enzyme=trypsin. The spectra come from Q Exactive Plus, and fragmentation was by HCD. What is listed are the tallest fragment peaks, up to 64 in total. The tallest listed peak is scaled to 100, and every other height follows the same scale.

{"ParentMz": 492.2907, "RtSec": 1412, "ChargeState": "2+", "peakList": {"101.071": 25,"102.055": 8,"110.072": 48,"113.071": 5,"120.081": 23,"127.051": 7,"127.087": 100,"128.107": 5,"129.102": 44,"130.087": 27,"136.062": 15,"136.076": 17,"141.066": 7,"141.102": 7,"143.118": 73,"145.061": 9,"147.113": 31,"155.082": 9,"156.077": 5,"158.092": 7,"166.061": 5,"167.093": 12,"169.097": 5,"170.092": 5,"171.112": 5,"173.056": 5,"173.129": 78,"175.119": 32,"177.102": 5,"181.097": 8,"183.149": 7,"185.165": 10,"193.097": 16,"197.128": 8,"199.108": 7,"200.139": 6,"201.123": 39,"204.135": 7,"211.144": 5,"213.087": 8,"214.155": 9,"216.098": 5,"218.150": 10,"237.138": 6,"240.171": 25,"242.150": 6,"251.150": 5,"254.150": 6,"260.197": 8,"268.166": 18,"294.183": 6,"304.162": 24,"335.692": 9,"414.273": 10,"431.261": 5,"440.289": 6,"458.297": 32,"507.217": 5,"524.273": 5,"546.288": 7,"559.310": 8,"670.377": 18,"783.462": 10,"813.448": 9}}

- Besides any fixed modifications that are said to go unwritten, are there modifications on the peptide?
  No, there is none to report.

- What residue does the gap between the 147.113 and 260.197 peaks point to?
  Here the gap is 113.084, a match for leucine or isoleucine (L/I) with its residue mass of 113.084.

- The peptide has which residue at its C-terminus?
  K = lysine.

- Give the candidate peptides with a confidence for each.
  TVLPDPTIK - firm

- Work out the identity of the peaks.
  129.102 (y1-H2O), 130.087 (y1-NH3), 147.113 (y1), 173.129 (a2), 201.123 (b2), 260.197 (y2), 335.692 (y6^2+), 440.289 (y4-H2O), 458.297 (y4), 524.273 (internal-PDPTI), 670.377 (y6), 783.462 (y7)

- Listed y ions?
  y1, y2, y4, y6 and y7.

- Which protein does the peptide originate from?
  Probable chorismate pyruvate-lyase (ubiC, A0A291II36, Methylomonas koyamae), residues 98 to 106.

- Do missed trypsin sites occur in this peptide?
  No missed sites.